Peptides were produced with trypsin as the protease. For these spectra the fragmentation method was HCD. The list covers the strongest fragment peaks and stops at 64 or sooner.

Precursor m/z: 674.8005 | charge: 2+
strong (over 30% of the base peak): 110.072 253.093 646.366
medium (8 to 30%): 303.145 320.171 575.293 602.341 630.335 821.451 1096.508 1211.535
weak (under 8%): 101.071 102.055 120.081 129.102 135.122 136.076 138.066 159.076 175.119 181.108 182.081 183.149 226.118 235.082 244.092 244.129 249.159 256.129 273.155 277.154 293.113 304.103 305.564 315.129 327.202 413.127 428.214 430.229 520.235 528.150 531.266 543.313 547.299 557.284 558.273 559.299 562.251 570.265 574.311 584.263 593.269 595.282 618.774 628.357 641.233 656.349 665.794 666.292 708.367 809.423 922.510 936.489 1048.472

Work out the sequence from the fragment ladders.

Precursor: m/z 674.8005; charge: 2+; neutral mass: 1347.586 Da.

The y ladder begins at 19.018 (water plus a proton) and is read from the C-terminus:
y1 182.081: +163.063 = Y
y(n) 595.282: +413.201 = a gap (residues unknown)
y(n) 708.367: +113.085 = L/I
y(n) 821.451: +113.084 = L/I
y(n) 1096.508: +275.057 = tentatively C(+57.02) + D, order unknown
y(n) 1211.535: +115.027 = D
Whole peptide (MH+) minus the last y ion: 137.06 = H

Starting from a proton (1.007), the b series reads from the N-terminus:
b2 253.093: +252.086 = tentatively D + H, order unknown
b3 413.127: +160.034 = C(+57.02)
b4 528.150: +115.023 = D
b5 641.233: +113.083 = L/I

So far the sequence reads HDC(cam)DLL(413.201 Da)Y, with masses in place of the unread parts. L = Leu or Ile.

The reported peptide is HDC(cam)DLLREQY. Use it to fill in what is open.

Gap 413.201 -> REQ (413.202)
Peptide mass: 1347.588 Da (calculated).

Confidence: very high
Labelled peaks: 101.071 [Imm-Q], 102.055 [Imm-E], 110.072 [Imm-H], 136.076 [Imm-Y], 182.081 [y1], 235.082 [b2-H2O], 253.093 [b2], 293.113 [y2-NH3], 413.127 [b3], 520.235 [b8^2], 528.150 [b4], 584.263 [b9^2], 595.282 [y4], 641.233 [b5], 665.794 [parent-H2O^2], 666.292 [parent-NH3^2], 708.367 [y5], 821.451 [y6], 1096.508 [y8], 1211.535 [y9]